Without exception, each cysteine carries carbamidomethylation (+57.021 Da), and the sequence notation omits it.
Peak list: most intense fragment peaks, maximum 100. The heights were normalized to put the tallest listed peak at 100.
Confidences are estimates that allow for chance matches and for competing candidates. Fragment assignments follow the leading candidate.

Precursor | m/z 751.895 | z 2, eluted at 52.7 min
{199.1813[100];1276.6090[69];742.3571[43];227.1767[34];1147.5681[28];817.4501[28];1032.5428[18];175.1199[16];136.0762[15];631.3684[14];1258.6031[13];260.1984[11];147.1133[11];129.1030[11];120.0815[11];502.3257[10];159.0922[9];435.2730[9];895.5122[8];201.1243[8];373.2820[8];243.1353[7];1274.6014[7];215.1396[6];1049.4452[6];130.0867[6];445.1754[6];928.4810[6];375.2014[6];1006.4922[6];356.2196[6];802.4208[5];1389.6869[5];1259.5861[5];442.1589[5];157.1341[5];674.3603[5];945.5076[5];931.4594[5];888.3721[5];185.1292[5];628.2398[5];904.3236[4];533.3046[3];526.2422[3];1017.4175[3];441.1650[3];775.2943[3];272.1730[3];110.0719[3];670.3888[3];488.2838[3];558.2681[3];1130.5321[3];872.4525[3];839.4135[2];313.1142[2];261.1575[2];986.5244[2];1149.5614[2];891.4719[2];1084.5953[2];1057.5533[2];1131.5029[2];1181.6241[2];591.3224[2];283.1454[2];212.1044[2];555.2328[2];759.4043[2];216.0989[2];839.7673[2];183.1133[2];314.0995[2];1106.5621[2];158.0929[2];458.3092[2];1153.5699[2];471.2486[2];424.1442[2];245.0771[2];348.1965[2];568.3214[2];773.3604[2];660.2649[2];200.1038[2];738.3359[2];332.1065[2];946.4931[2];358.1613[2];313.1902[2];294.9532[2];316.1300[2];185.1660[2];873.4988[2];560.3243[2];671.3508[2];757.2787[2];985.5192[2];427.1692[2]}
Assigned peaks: 129.10 is y1-H2O, 130.09 is y1-NH3, 147.11 is y1, 159.09 is imm. W, 199.18 is a2, 215.14 is internal IE-CO, 216.10 is internal SQ, 227.18 is b2, 243.14 is internal IE, 245.08 is internal ED, 260.20 is y2, 316.13 is internal WE, 356.22 is b3, 358.16 is internal IED, 373.28 is y3, 445.18 is internal WEE, 471.25 is b4, 502.33 is y4, 631.37 is y5, 817.45 is y6, 928.48 is y7-NH3, 945.51 is y7, 1032.54 is y8, 1130.53 is y9-NH3, 1147.57 is y9, 1258.60 is y10-H2O, 1259.59 is y10-NH3, 1276.61 is y10, 1389.69 is y11
Sequences that fit: {"LIEDSQWEEILK": 0.99}
PTMs: none; Monoisotopic mass: 1501.7664 Da; Intensity explained: 60%; Cleavages seen: 11 of 11; From protein: 3'(2'),5'-bisphosphate nucleotidase 1 (BPNT1, O95861); Protein positions: 86-97; Organism: Homo sapiens; Neutral mass: 1501.775 Da; Order not fixed by the main ion series: none

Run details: Derived from Homo sapiens. Note that fragmentation was by HCD.